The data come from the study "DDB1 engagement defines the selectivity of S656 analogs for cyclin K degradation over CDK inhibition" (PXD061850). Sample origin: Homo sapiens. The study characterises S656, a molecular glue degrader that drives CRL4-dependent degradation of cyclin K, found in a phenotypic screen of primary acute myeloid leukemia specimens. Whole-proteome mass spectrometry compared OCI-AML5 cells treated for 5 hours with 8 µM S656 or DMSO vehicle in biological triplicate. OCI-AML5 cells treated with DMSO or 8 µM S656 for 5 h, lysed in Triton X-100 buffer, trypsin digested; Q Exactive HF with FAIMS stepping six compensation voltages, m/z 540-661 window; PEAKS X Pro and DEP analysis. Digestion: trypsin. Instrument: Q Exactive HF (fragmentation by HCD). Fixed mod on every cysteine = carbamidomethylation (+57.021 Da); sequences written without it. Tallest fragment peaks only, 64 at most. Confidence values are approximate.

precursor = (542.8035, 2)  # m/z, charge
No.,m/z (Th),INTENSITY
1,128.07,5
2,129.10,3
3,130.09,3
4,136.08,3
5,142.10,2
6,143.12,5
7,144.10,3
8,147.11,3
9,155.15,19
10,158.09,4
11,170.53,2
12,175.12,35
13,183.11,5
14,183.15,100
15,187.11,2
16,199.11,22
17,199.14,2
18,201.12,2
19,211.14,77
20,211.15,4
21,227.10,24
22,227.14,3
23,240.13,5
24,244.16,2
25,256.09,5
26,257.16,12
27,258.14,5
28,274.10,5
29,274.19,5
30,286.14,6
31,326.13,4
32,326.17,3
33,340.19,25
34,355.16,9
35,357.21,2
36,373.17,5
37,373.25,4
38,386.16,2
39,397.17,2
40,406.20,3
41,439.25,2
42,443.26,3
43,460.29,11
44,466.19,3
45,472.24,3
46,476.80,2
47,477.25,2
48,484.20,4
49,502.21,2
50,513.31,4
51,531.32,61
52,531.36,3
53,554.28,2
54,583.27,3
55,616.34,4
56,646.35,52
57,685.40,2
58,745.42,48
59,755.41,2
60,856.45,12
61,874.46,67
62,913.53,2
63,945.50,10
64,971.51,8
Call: [Delta:H(2)C(2)]-IAEVDASVVR [85%]
Share of listed intensity explained: 77%; Bond coverage: 9 of 9; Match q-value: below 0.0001; Species: Homo sapiens; Observed mass: 1083.592 Da; Order not fixed by the main ion series: none
Annotation: 158.09 [y1-NH3]; 175.12 [y1]; 183.15 [a2]; 187.11 [int SV]; 199.14 [int VV]; 211.14 [b2]; 240.13 [int ASV-H2O]; 256.09 [int DAS-H2O]; 257.16 [y2-NH3]; 258.14 [int ASV]; 274.10 [int DAS]; 274.19 [y2]; 286.14 [int VDA]; 340.19 [b3]; 357.21 [int ASVV]; 373.17 [int VDAS]; 373.25 [y3]; 439.25 [b4]; 443.26 [y4-NH3]; 460.29 [y4]; 513.31 [y5-H2O]; 531.32 [y5]; 554.28 [b5]; 646.35 [y6]; 745.42 [y7]; 856.45 [y8-H2O]; 874.46 [y8]; 945.50 [y9]